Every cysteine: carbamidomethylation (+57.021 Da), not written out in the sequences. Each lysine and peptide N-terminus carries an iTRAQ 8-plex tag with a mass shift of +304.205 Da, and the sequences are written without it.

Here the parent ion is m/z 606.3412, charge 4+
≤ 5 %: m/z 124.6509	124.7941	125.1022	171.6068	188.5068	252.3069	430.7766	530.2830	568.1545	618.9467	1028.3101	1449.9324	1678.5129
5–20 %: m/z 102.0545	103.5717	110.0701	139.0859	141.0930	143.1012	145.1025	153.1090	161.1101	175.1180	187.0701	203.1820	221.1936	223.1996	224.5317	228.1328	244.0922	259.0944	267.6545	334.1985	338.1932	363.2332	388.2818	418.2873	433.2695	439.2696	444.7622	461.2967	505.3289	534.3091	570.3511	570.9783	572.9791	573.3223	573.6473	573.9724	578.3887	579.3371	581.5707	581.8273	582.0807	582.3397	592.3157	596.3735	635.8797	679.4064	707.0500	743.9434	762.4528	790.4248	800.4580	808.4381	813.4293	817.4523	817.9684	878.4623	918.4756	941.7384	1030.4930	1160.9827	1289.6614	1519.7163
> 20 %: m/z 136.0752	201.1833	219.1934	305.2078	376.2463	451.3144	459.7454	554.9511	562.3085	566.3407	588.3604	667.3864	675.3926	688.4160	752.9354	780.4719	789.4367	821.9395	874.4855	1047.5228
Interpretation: AGELNEEYKLTDK
Confidence: 99%
Formula: C86[13C]21H176N25[15N]3O34; Bond coverage: 11 of 12; Observed mass: 2421.336 Da
Peaks accounted for: {"102.05": "imm. E", "136.08": "imm. Y", "187.07": "internal GE", "228.13": "internal LN", "244.09": "internal NE", "259.09": "internal EE", "305.21": "cleaved tag", "334.20": "y3++", "376.25": "b1+", "433.27": "b2+", "451.31": "y1+", "534.31": "a3+", "562.31": "b3+", "566.34": "y2+", "596.37": "internal YK", "667.39": "y3+", "675.39": "b4+", "679.41": "y6-H2O++", "688.42": "y6++", "743.94": "y7-H2O++", "752.94": "y7++", "762.45": "y4-H2O+", "780.47": "y4+", "789.44": "b5+", "813.43": "b9-NH3++", "817.45": "y8++", "821.94": "b9++", "874.49": "y9++", "918.48": "b6+", "1030.49": "b7-NH3+", "1047.52": "b7+"}

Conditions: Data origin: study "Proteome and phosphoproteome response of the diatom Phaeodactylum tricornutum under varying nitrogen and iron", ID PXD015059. The sample was obtained from Phaeodactylum tricornutum. Recorded for this sample: material: cells; fraction: fraction 4. Spectra from LTQ Orbitrap Velos.